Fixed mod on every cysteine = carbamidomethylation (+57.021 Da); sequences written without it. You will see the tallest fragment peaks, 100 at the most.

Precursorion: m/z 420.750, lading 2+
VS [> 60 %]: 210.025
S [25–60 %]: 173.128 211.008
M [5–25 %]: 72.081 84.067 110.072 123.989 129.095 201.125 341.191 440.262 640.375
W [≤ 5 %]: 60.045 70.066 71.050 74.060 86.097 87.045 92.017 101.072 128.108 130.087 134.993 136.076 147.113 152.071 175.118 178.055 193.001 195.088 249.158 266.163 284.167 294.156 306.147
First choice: TVTVVGHK [firm, 99%]
Modified residues: none
Elemental formula: C37H65N11O11
Theoretical neutral mass: 839.4865 Da
Protein: Bifunctional protein GlmU (glmU, Q04KU2)
Taxon: Streptococcus pneumoniae
Neutral mass: 839.485 Da
Fragment ions: 72.081 = immonium V; 74.060 = a1; 110.072 = immonium H; 130.087 = y1-NH3; 147.113 = y1; 173.128 = a2; 201.125 = b2; 266.163 = y2-H2O; 284.167 = y2; 294.156 = internal VGH; 341.191 = y3; 440.262 = y4; 640.375 = y6

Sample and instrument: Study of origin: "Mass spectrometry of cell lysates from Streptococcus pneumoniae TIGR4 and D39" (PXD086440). Species listed for the study: Streptococcus pneumoniae TIGR4 and Streptococcus pneumoniae D39. Digestion of the proteins employed trypsin. The experiment used Q Exactive HF as its mass spectrometer.